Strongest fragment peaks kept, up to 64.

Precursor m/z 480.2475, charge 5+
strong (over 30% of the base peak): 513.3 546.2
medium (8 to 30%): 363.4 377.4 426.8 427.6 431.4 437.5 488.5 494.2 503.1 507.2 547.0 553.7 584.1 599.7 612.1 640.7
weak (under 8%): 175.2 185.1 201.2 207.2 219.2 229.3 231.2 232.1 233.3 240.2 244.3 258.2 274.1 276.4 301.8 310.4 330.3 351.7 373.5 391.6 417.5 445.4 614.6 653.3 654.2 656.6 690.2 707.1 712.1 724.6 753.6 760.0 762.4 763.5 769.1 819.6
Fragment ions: y10^2 584.1, y11^2 640.7, y12^2 690.2, y13^3 494.2, y14^2 769.1, y14^3 513.3, y15^3 546.2, y16^3 599.7, b2 276.4, b3 391.6, b4 488.5, b5^2 301.8, b6 762.4, b7^2 431.4, y3-NH3 330.3, b3-H2O 373.5, a3 363.4, b6 13C 763.5
Candidates, best first:
1. FKDPNC[Carbamidomethyl]VGTVLASRPH[Carbamidomethyl]TLDGR - 0.45
2. FKDPNC[Carbamidomethyl]VGTVLASRPHTLD[Carbamidomethyl]GR - 0.25
These differ only in where the modification sits.
Precursor neutral mass: 2396.201 Da

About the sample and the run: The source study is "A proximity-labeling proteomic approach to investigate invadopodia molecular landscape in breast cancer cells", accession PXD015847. Material from Homo sapiens was analysed. The sample: strain: MDA-MB-231; material: cells; extract: avidin pulldown of biotinylated proteins. Digestion: trypsin. Source instrument: LTQ Orbitrap Velos. Expect fragment mass errors of up to 0.5 m/z.